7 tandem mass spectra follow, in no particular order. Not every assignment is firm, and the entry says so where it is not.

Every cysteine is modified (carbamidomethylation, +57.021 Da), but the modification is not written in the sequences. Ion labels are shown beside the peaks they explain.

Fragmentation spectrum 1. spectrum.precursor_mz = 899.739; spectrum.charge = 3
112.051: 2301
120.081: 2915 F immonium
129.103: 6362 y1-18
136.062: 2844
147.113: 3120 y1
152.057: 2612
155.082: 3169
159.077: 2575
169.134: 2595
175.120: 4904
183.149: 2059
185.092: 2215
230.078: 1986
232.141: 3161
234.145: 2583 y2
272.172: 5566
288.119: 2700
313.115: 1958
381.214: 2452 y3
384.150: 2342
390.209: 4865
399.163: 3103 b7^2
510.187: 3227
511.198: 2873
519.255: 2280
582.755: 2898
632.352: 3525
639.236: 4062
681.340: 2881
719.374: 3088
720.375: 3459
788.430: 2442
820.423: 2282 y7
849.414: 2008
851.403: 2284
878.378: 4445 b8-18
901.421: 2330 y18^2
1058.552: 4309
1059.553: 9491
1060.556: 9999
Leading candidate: RESVS[Phospho]ASVPPSAGPDSADSPNVEFSK (25%); RESVSAS[Phospho]VPPSAGPDSADSPNVEFSK (20%); RES[Phospho]VSASVPPSAGPDSADSPNVEFSK (15%)
The fragments leave the site open.
Neutral mass: 2696.195 Da

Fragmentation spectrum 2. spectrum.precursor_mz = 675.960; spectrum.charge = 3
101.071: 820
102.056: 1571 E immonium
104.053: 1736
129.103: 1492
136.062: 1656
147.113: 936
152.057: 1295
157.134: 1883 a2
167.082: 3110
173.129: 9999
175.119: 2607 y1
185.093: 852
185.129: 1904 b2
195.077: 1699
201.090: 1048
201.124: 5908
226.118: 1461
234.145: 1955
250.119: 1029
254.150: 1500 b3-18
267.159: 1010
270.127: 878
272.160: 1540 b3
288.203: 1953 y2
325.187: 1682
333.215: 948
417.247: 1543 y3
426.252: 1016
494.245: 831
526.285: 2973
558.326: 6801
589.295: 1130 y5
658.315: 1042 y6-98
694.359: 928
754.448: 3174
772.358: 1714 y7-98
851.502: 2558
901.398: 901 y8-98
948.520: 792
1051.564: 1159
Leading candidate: LASLAEEPSEENS[Phospho]GDELR (99%)
Share of listed intensity explained: 24% | Cleavages seen: 6 of 17 | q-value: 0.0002 | Protein: Telomere silencing protein Zds1 (NCU09860, V5ILL7) | Organism: Neurospora crassa | Neutral mass: 2024.858 Da

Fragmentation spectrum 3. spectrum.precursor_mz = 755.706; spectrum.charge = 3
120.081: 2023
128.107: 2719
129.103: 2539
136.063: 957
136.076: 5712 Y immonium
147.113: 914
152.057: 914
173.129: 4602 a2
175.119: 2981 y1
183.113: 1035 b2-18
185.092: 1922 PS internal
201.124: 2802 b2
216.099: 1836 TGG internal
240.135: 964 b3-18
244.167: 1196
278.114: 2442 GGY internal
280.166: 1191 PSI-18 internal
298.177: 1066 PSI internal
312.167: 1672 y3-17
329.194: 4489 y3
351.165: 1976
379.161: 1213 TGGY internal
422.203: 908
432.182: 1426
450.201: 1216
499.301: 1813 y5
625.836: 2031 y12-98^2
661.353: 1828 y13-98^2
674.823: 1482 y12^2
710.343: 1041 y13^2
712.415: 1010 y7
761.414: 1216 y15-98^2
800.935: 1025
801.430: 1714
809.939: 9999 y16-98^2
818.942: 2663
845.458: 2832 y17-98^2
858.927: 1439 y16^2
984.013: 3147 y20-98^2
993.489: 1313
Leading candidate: VTGGYAPSIAPS[Phospho]ERSNVGLPGR (50%); VTGGYAPSIAPSERS[Phospho]NVGLPGR (40%)
The fragments leave the site open.
Protein: Uncharacterized protein (NCU09370, V5IQW5) | Organism: Neurospora crassa | Neutral mass: 2264.096 Da

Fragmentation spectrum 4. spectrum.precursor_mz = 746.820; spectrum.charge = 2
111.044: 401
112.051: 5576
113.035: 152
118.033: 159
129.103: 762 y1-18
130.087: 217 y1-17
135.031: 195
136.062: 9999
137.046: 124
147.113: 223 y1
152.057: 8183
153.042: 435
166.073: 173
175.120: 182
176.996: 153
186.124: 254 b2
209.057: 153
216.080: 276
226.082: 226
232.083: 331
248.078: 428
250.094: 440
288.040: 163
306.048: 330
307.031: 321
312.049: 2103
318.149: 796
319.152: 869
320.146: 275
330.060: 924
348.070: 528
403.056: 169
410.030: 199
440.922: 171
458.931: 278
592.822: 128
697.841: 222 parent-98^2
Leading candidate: KGSTSTS[Phospho]AAEMSQK (10%); KGSTS[Phospho]TSAAEMSQK (10%); KGS[Phospho]TSTSAAEMSQK (10%); KGSTSTSAAEMS[Phospho]QK (10%)
The fragments leave the site open.
Neutral mass: 1491.625 Da

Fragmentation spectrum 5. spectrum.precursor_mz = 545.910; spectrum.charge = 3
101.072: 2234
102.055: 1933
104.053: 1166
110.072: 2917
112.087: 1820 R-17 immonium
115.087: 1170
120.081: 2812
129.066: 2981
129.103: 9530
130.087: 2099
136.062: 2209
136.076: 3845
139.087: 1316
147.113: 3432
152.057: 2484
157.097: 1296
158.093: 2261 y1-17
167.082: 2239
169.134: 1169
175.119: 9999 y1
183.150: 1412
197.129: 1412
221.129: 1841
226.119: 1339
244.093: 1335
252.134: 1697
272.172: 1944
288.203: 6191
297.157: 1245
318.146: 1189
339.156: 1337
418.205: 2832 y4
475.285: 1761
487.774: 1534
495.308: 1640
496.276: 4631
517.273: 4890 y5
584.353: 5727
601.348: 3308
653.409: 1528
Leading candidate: KSSAS[Phospho]S[Phospho]LNAIVAGDR (15%); KSS[Phospho]ASS[Phospho]LNAIVAGDR (15%); KS[Phospho]SASS[Phospho]LNAIVAGDR (10%); KSS[Phospho]AS[Phospho]SLNAIVAGDR (5%)
The fragments leave the site open.
Neutral mass: 1634.708 Da

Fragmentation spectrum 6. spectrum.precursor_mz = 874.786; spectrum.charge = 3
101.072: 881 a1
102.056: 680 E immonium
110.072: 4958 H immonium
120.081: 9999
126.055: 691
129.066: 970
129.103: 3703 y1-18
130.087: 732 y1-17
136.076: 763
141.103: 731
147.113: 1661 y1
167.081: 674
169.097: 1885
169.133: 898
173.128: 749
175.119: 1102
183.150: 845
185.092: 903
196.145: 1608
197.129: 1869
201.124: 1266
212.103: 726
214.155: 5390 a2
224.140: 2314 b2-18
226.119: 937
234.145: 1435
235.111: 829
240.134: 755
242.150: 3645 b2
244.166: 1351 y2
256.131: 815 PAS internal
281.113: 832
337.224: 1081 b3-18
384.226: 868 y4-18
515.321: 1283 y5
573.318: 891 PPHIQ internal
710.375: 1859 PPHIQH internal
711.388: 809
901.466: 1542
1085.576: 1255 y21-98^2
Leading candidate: QIIPPHIQHPASPS[Phospho]PNAELLASPK (30%); QIIPPHIQHPAS[Phospho]PSPNAELLASPK (20%); QIIPPHIQHPASPSPNAELLAS[Phospho]PK (5%)
The fragments leave the site open.
Neutral mass: 2621.336 Da

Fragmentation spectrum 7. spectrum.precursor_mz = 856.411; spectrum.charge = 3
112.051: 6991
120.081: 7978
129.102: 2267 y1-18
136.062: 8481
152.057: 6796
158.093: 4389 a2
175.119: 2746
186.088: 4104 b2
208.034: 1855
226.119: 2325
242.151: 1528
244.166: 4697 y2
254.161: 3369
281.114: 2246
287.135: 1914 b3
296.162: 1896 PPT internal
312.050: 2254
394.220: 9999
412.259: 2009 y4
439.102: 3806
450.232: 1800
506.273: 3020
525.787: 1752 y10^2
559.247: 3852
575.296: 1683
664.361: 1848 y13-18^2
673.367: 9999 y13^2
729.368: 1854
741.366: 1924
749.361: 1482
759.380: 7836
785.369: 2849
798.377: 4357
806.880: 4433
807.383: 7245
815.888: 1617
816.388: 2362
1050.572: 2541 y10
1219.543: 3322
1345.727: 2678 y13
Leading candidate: NATSS[Phospho]PQVTNAAPPTPNQGNKPAPK (60%); NATS[Phospho]SPQVTNAAPPTPNQGNKPAPK (20%); NATSSPQVT[Phospho]NAAPPTPNQGNKPAPK (5%)
The fragments leave the site open.
Protein: SOM1 protein (NCU05791, V5IKI4) | Organism: Neurospora crassa | Neutral mass: 2566.211 Da

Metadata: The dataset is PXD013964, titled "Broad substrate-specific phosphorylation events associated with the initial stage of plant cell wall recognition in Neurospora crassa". The material is from Neurospora crassa. The peptides result from digestion with trypsin. MS instrument: Q Exactive.